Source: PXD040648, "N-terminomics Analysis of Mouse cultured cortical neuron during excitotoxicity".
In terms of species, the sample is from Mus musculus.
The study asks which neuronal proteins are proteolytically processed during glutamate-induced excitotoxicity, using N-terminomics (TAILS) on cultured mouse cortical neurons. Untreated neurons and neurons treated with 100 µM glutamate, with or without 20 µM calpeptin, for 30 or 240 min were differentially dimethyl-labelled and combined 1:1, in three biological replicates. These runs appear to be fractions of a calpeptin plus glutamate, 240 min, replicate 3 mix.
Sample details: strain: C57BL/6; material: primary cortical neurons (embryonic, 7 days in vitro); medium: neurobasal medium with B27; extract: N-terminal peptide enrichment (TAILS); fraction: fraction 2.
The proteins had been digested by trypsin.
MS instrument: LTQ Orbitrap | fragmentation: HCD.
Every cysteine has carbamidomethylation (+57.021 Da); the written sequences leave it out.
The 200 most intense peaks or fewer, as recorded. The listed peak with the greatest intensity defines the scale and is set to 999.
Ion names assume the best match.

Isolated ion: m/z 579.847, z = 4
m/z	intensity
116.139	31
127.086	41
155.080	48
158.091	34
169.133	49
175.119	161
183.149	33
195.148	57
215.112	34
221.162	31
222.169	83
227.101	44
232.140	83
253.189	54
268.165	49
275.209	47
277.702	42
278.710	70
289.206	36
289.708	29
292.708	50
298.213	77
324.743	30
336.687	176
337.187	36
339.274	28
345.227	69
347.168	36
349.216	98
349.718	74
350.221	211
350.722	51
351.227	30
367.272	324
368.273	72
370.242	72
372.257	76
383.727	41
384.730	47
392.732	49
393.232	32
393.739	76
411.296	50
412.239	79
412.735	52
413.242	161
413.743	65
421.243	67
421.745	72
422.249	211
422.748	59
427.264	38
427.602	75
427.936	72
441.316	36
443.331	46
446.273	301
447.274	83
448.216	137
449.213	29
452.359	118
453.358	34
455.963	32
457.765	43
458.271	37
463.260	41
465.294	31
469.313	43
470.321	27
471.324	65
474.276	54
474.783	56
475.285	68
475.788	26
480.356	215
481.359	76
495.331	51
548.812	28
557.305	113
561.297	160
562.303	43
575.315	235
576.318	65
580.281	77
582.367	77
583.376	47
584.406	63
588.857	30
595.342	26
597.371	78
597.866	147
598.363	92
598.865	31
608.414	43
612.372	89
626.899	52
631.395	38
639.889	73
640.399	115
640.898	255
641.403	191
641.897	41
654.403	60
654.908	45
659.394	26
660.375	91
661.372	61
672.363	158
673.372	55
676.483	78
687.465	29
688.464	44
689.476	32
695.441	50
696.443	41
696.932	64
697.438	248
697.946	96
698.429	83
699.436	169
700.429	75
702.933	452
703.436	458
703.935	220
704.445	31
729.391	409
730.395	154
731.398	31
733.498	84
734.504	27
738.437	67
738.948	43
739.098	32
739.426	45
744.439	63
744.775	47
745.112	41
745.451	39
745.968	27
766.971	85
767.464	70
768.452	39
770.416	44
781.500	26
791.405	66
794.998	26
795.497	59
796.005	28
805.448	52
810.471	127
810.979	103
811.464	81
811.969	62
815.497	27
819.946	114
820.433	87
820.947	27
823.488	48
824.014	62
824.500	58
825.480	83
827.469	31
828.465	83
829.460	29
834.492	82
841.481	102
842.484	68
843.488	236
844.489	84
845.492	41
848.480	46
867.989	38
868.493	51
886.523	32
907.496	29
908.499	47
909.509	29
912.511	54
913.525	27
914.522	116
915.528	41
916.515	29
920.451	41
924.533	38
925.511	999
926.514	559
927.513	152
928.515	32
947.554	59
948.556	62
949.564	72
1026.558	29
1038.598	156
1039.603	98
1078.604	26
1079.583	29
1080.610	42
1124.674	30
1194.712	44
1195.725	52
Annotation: y1 +R = 175.119, y2 +G = 232.140, y3 +L = 345.227, y4 +T = 446.273, y5 +E = 575.315, y6 +P = 672.363, y6++ = 336.687, y7 +G = 729.391, y8 +V = 828.465, y9 +P = 925.511, y9++ = 463.260, y10 +I = 1038.598, y11 +K(me2) = 1194.712, y11++ = 597.866, y12++ +I = 654.403, y13++ +P = 702.933, y14++ +A = 738.437, y15++ +G = 766.971, y16++ +S = 810.471, y17++ +D = 867.989, y18++ +L = 924.533, y21+++ +QK(me2)V = 744.439, b3 +(me2)-GQK(me2) = 370.242, b4 +V = 469.313, b6 +LD = 697.438, b6++ = 349.216, b7++ +S = 392.732, b8 +G = 841.481, b8++ = 421.243, b9 +A = 912.511, b12++ +PIK(me2) = 639.889, y1-NH3 = 158.091, y2-NH3 = 215.112, y5-H2O = 557.305, y9-H2O = 907.496, y9-NH3 = 908.499, y11-H2O++ = 588.857, b7-H2O++ = 383.727, b8-H2O++ = 412.239, b8-NH3++ = 412.735, a4 = 441.316, GP-CO internal = 127.086, GP internal = 155.080, PE internal = 227.101, PIK(me2) internal = 367.272, PIK(me2)I internal = 480.356, y6++ iso1 = 337.187, b6++ iso1 = 349.718, PIK(me2) internal iso1 = 368.273, b7++ iso1 = 393.232, b8++ iso1 = 421.745, y4 iso1 = 447.274, b4 iso1 = 470.321, PIK(me2)I internal iso1 = 481.359, y5 iso1 = 576.318, y11++ iso1 = 598.363, y11++ iso2 = 598.865, y12++ iso1 = 654.908, y6 iso1 = 673.372, y13++ iso1 = 703.436, y13++ iso2 = 703.935, y7 iso1 = 730.395, y7 iso2 = 731.398, y21+++ iso1 = 744.775, y21+++ iso2 = 745.112, y21+++ iso3 = 745.451, y16++ iso1 = 810.979, b8 iso1 = 842.484, y17++ iso1 = 868.493, y9-NH3 iso1 = 909.509, y9 iso1 = 926.514, y9 iso2 = 927.513, y9 iso3 = 928.515, y10 iso1 = 1039.603, y11 iso1 = 1195.725
Candidate: (me2)-GQK(me2)VLDSGAPIK(me2)IPVGPETLGR - strong
Calculated monoisotopic mass: 2315.3577 Da | Explained intensity: 53% | Protein: ATP synthase F(1) complex catalytic subunit beta, mitochondrial (Atp5f1b, P56480) | Species: Mus musculus | Order not fixed by the main ion series: Q2-K3